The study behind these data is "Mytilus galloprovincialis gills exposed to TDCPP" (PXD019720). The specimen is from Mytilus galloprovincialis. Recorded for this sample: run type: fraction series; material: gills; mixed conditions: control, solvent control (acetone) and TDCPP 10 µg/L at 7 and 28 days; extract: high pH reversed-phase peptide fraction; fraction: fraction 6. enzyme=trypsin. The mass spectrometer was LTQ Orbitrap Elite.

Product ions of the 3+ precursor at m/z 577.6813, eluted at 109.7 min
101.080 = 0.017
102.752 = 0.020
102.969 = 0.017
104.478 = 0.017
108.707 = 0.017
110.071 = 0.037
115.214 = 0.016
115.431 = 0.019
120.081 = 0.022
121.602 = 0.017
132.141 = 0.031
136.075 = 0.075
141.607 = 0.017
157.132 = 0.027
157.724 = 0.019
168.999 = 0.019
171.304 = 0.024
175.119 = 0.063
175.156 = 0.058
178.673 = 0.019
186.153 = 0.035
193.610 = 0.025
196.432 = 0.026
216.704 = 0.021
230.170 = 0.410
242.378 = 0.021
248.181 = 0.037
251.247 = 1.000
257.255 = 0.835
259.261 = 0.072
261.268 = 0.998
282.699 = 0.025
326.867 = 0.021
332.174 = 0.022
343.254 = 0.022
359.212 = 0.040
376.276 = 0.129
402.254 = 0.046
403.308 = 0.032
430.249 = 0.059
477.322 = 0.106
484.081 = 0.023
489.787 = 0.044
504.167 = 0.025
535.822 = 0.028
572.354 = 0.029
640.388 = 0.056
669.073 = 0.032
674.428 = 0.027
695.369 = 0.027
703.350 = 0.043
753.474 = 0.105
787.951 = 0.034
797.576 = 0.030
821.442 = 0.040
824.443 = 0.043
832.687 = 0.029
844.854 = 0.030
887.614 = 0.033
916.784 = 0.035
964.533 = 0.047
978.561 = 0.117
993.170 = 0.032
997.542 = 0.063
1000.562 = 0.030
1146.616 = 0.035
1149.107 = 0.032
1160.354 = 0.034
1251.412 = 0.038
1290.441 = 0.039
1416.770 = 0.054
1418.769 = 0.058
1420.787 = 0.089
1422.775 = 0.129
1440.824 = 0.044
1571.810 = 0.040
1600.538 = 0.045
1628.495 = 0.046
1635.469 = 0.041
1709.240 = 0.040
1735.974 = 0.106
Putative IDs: {"(+229.16)-K(+229.16)FEDLYTK(+229.16)": "probable, 90%"}
Molecular formula: C73[13C]12H134N13[15N]3O21; Calculated mass: 1730.0223 Da; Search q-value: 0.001; From protein: Partitioning defective protein 6 (MGAL_10B061622, A0A8B6F0G8); Location: 38-45; Taxon: Mytilus galloprovincialis; Precursor neutral mass: 1730.022 Da; Order not shown by the fragments: K1-F2, E3-D4
Peak assignments:
cleaved tag	230.170
y1	376.276
b4	978.561
y2	477.322
y4	753.474
imm(Y)	136.075
y6	997.542
y3	640.388
b4²⁺	489.787
imm(F)	120.081